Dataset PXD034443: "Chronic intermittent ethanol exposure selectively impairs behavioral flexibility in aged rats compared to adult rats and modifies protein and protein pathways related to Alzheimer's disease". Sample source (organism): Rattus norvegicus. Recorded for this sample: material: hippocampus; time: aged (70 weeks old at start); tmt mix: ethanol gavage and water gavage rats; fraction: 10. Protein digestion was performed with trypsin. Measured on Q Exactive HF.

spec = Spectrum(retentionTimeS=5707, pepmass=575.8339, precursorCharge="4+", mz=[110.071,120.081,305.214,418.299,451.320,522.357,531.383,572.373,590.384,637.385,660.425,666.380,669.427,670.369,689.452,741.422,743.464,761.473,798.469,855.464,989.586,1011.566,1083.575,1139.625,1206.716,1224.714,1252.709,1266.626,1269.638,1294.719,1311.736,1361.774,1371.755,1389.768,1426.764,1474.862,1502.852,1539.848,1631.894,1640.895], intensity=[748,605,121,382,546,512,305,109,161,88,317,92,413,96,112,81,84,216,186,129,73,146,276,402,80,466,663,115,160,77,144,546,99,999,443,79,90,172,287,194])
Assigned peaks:
  110.071 imm. H
  120.081 imm. F
  305.214 tag ion
  418.299 b1
  451.320 y1
  522.357 y2
  531.383 b2
  660.425 b3
  669.427 y3
  743.464 b4-H2O
  761.473 b4
  798.469 y4
  1011.566 b6
  1139.625 b7
  1224.714 a8
  1252.709 b8
  1361.774 a9
  1371.755 b9-H2O
  1389.768 b9
  1426.764 y9
  1474.862 a10
  1502.852 b10
  1539.848 y10
  1631.894 b11
  1640.895 y11
Top candidate: [+304.2071]-LLETIDQLHLEFAK[+304.2071] with a sodium ion in place of a proton (+21.982 Da); the site is not settled, high
Observed mass: 2299.306 Da